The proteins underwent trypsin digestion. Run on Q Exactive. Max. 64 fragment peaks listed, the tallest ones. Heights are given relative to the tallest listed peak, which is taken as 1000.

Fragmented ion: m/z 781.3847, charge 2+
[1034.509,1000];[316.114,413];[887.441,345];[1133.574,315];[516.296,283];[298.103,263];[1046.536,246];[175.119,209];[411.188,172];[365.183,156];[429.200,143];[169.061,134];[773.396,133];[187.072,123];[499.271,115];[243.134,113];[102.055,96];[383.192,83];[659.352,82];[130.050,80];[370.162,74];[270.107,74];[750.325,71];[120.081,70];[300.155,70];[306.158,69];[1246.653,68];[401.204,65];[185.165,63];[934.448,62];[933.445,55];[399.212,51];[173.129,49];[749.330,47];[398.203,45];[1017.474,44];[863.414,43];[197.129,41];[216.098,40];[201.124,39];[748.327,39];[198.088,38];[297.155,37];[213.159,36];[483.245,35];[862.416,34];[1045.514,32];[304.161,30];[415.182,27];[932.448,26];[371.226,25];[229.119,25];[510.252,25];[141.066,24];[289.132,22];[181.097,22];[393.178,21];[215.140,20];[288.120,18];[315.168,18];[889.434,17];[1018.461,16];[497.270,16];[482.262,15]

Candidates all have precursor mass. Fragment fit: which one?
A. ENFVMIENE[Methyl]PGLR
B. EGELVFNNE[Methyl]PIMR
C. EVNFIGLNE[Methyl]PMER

(B)
For the b and y ions, the match counts are 2 for A, 12 for B and 3 for C.

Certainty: good
Fragment assignments:
mz,ion
175.119,y1
306.158,y2
516.296,y4
659.352,y5
773.396,y6
887.441,y7
1034.509,y8
1133.574,y9
1246.653,y10
187.072,b2
316.114,b3
429.200,b4
289.132,y2-NH3
499.271,y4-NH3
1017.474,y8-NH3
169.061,b2-H2O
298.103,b3-H2O
411.188,b4-H2O
510.252,b5-H2O
102.055,a1
288.120,a3
401.204,a4
185.165,int LV-CO
213.159,int LV
215.140,int EL-CO
243.134,int EL
300.155,int GEL
120.081,imm(F)